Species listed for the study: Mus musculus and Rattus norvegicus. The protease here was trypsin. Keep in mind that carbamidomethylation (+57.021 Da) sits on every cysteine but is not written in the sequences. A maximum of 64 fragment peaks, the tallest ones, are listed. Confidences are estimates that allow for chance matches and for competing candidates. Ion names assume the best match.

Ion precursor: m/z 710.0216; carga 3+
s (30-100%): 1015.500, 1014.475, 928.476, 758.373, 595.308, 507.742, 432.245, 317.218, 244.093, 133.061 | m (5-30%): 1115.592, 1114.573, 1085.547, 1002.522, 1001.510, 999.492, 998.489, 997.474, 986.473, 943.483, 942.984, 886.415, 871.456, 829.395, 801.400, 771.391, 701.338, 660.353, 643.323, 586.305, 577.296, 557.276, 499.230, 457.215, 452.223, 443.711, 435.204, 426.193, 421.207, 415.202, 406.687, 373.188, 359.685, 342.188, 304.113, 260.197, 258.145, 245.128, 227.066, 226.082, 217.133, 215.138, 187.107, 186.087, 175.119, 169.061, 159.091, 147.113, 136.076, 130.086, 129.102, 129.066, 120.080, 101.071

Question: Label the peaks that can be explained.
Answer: 147.113 y1, 260.197 y2, 317.218 y3, 432.245 y4, 595.308 y5, 758.373 y6, 871.456 y7, 928.476 y8, 1015.500 y9, 1114.573 y10, 942.984 y17++, 244.093 b2, 457.215 b4, 701.338 b6, 829.395 b7, 415.202 b7++, 886.415 b8, 443.711 b8++, 1014.475 b9, 507.742 b9++, 557.276 b10++, 129.102 y1-H2O, 130.086 y1-NH3, 998.489 y9-NH3, 226.082 b2-H2O, 227.066 b2-NH3, 406.687 b7-NH3++, 499.230 b9-NH3++, 801.400 a7, 986.473 a9, 186.087 int(QG), 187.107 int(VS), 217.133 int(PF-CO), 245.128 int(PF), 258.145 int(SGL), 342.188 int(QGR), 373.188 int(PFQ), 421.207 int(SGLY), 101.071 imm. Q, 120.080 imm. F, 136.076 imm. Y, 943.483 y17++ isotope, 999.492 y9-NH3 isotope

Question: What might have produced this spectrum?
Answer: DQGRPFQGQVSGLYYN[Deamidated]GLK 0.99

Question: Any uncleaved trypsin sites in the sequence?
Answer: Zero missed sites.